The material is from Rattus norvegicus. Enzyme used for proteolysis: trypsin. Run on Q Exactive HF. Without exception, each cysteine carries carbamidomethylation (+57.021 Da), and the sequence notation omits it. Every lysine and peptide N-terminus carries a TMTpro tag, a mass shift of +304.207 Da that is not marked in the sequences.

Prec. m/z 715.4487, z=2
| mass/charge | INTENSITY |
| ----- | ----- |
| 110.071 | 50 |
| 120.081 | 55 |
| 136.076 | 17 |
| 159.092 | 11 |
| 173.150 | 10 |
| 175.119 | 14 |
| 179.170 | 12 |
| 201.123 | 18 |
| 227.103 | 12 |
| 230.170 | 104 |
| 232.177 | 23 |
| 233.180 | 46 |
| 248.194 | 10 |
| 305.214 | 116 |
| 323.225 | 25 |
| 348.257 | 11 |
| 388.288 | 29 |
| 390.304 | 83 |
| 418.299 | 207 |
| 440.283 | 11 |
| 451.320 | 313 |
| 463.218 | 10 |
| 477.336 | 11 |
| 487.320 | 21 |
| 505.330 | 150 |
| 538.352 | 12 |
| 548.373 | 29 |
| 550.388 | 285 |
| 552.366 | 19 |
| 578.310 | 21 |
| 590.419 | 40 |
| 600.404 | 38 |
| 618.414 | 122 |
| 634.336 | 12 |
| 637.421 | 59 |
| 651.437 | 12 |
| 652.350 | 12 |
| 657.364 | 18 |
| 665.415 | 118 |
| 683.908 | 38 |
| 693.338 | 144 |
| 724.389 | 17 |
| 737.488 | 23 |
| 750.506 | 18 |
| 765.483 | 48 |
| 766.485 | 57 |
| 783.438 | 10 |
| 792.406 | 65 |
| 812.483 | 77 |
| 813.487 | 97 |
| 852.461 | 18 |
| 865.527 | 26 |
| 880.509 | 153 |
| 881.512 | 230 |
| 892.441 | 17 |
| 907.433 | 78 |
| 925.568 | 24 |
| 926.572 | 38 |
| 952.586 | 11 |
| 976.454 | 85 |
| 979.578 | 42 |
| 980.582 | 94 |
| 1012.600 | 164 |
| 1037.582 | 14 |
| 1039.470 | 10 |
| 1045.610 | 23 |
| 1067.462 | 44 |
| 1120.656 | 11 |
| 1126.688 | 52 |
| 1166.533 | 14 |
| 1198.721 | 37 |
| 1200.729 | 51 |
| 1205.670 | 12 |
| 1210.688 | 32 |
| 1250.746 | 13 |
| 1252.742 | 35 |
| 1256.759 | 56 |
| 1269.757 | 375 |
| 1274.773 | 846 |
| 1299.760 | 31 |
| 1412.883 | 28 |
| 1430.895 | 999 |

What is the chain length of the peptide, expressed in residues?
It contains 7 residues.

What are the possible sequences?
LSIFDVK
Conf.: very high, 99%

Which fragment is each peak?
451.320 y(1); 550.388 y(2); 665.415 y(3); 812.483 y(4); 925.568 y(5); 1012.600 y(6); 418.299 b(1); 505.330 b(2); 618.414 b(3); 765.483 b(4); 880.509 b(5); 979.578 b(6); 487.320 b(2)-H2O; 600.404 b(3)-H2O; 390.304 a(1); 477.336 a(2); 590.419 a(3); 737.488 a(4); 463.218 int SIFD; 120.081 F immonium; 305.214 cleaved tag
Likely interfering peptide: DSADVDCVLDLSVK (3+), giving 578.310 b(3); 637.421 y(3); 693.338 b(4); 750.506 y(4); 792.406 b(5); 865.527 y(5); 907.433 b(6); 1067.462 b(7); 1166.533 b(8)